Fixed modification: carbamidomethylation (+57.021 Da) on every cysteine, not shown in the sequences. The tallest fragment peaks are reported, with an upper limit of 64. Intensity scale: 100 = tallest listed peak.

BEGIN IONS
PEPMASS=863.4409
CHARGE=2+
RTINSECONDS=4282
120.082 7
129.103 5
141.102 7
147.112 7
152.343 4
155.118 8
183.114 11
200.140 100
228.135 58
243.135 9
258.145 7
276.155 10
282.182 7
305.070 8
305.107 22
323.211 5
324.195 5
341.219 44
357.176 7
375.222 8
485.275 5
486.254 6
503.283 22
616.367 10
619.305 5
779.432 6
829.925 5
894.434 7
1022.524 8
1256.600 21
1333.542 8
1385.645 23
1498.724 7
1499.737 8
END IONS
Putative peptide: NLLESFQDYIQVEK
P(correct): 99%
Modified residues: none | Molecular formula: C78H120N18O26 | Theoretical neutral mass: 1724.8621 Da | Error: +3.0 ppm | Intensity explained: 81% | Source protein: ubiquitinyl hydrolase 1 (SMACR_02643, A0A8S9A397) | Organism: Sordaria macrospora | Precursor neutral mass: 1724.867 Da | Order not shown by the fragments: N1-L2, S5-F6, Q7-D8
Assignments: 147.112 is y1 +K, 276.155 is y2 +E, 375.222 is y3 +V, 503.283 is y4 +Q, 616.367 is y5 +I, 779.432 is y6 +Y, 1022.524 is y8 +QD, 1256.600 is y10 +SF, 1385.645 is y11 +E, 1498.724 is y12 +L, 228.135 is b2 +NL, 341.219 is b3 +L, 129.103 is y1-H2O, 258.145 is y2-H2O, 485.275 is y4-H2O, 486.254 is y4-NH3, 323.211 is b3-H2O, 324.195 is b3-NH3, 200.140 is a2, 243.135 is internal LE, 357.176 is internal QVE, 120.082 is Imm-F, 1499.737 is y12 isotope

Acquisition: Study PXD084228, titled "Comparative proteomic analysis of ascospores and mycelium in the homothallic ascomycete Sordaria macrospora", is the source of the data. Sample from Sordaria macrospora. Sample conditions: genotype: wild type; medium: SWG medium. The peptides come from proteins digested with trypsin. Fragmentation: HCD; instrument: Q Exactive HF.